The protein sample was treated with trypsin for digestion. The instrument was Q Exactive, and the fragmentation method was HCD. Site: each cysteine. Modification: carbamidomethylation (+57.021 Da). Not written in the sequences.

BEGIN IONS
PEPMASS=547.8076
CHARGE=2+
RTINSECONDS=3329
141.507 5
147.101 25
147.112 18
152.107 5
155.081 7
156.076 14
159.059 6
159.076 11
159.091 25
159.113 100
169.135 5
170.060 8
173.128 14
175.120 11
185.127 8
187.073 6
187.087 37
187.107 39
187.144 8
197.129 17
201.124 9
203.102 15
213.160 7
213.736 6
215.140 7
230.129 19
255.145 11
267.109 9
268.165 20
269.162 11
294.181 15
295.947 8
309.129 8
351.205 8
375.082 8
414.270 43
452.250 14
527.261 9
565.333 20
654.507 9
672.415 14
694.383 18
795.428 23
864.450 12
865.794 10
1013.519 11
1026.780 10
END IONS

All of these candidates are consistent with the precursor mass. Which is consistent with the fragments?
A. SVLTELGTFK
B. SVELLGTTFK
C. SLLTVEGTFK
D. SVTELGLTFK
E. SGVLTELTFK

Answer: A, SVLTELGTFK. b and y ions matched to peaks: 7 for A, 3 for B, 4 for C, 4 for D and 2 for E.

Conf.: 99%
Assigned peaks:
- 159.11: a2
- 187.11: b2
- 795.43: y7
- 565.33: y5
- 147.11: y1
- 694.38: y6
- 294.18: y2
- 452.25: y4